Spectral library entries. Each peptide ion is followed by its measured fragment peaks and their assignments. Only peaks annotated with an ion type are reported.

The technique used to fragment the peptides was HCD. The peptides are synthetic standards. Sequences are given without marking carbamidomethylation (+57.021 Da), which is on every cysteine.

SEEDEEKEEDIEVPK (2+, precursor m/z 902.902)
129.102	3	y1-H2O
147.113	3	y1
217.082	6	b2
226.155	9	y2-H2O
244.165	100	y2
343.233	11	y3
374.121	2	int EED
461.152	3	b4
472.276	5	y4
572.184	3	b5-H2O
585.360	13	y5
590.195	4	b5
667.267	3	b11++
700.391	3	y6
719.235	5	b6
730.342	10	y12++
731.790	9	b12++
794.864	15	y13++
829.434	5	y7
847.333	3	b7
893.897	12	prec-H2O++
958.472	9	y8
976.374	4	b8
1086.566	8	y9
1105.418	4	b9
1215.610	5	y10
1220.443	14	b10
1333.530	6	b11
1344.650	3	y11
1459.682	2	y12
1462.571	13	b12
1533.646	2	a13
1543.626	4	b13-H2O
1561.638	51	b13
Chance of being right: 0.99

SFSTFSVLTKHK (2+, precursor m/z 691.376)
129.102	6	y1-H2O
147.113	8	y1
207.112	14	a2
235.107	11	b2
284.171	14	y2
322.139	4	b3
405.175	8	b4-H2O
412.268	4	y3
513.314	7	y4
530.812	6	y9++
552.248	5	b5-H2O
565.322	6	y10-H2O++
574.326	27	y10++
618.319	7	b11++
626.404	8	y5
647.865	4	y11++
682.373	100	prec-H2O++
725.469	5	y6
738.351	3	b7-H2O
812.499	16	y7
959.565	12	y8
1060.610	5	y9
1098.589	4	b10
1147.644	13	y10
1217.644	5	b11-H2O
Chance of being right: 0.99